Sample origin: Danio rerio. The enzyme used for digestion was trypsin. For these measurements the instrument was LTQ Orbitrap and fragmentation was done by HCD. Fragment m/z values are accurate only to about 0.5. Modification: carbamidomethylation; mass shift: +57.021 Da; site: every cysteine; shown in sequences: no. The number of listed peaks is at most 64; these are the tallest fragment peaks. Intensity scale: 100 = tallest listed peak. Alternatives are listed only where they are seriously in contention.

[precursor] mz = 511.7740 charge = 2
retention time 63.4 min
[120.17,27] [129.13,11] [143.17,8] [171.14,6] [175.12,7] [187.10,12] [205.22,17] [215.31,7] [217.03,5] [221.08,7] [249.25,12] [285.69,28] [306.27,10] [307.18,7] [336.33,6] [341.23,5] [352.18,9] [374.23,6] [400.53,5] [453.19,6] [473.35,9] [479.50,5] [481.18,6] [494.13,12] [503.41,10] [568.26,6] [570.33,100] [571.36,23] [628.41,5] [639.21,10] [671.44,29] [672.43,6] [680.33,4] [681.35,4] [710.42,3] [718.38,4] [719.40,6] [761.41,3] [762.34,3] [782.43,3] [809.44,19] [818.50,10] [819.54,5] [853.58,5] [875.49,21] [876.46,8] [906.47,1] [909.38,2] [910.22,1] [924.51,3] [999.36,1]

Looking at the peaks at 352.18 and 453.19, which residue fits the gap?
The interval measures 101.01 and matches threonine (T), residue mass 101.05.

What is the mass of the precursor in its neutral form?
The calculation (m/z − 1.00728) × 2 returns 1021.533 Da.

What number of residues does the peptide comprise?
Length: 9 residues.

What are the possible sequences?
FGFTPVQAR, probability 0.99

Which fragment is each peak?
175.12 y(1), 187.10 b(2)-H2O, 205.22 b(2), 285.69 y(5)^2, 336.33 y(6)^2, 352.18 b(3), 374.23 y(3), 453.19 b(4), 473.35 y(4), 570.33 y(5), 571.36 y(5) 13C, 671.44 y(6), 672.43 y(6) 13C, 818.50 y(7), 819.54 y(7) 13C, 875.49 y(8), 876.46 y(8) 13C

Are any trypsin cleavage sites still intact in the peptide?
Count: 0.

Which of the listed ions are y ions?
y1, y3, y4, y5, y6, y7 and y8.

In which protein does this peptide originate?
Lysosomal dipeptide transporter MFSD1 (mfsd1, Q32LQ6), residues 293 to 301.

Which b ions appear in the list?
b2, b3 and b4.